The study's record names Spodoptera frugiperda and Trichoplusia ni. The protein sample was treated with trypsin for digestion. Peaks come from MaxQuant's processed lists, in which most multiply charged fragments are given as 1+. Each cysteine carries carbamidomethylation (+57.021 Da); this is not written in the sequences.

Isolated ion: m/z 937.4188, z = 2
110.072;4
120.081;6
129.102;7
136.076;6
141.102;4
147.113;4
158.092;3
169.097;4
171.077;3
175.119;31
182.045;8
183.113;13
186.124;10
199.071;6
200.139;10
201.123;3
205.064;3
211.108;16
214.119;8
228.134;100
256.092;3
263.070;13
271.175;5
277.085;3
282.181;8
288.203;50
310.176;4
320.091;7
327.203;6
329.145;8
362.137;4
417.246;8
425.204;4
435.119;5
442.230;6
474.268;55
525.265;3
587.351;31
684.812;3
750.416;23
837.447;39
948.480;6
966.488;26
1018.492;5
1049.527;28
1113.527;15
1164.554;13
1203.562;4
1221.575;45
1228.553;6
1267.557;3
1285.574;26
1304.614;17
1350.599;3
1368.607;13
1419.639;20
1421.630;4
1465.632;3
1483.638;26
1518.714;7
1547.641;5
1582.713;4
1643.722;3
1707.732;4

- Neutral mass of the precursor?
  The calculation (m/z − 1.00728) × 2 returns 1872.823 Da.

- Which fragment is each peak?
  175.119 y1; 288.203 y2; 417.246 y3; 474.268 y4; 587.351 y5; 750.416 y6; 837.447 y7; 966.488 y8; 1113.527 y9; 1228.553 y10; 1285.574 y11; 1547.641 y13; 228.134 b2; 327.203 b3; 442.230 b4; 158.092 y1-NH3; 271.175 y2-NH3; 948.480 y8-H2O; 1049.527 y9-CH4SO; 1164.554 y10-CH4SO; 1221.575 y11-CH4SO; 1267.557 y11-H2O; 1368.607 y12-CH4SO; 1483.638 y13-CH4SO; 1582.713 y14-CH4SO; 211.108 b2-NH3; 310.176 b3-NH3; 425.204 b4-NH3; 525.265 b5-CH4SO; 200.139 a2; 186.124 internal-NV-CO; 205.064 internal-M[+15.9949]G; 214.119 internal-NV; 263.070 internal-DM[+15.9949]; 277.085 internal-M[+15.9949]E; 320.091 internal-DM[+15.9949]G; 329.145 internal-NVD; 362.137 internal-VDM[+15.9949]; 435.119 internal-DM[+15.9949]GD; 136.076 imm Y

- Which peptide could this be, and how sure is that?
  1. LNVDM[+15.9949]GDM[+15.9949]ESYLGELR (confidence 0.99)

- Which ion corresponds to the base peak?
  The ion observed at m/z 228.134 is b2. It represents the first 2 residues (LN), charge 1+.

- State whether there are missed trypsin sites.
  None present.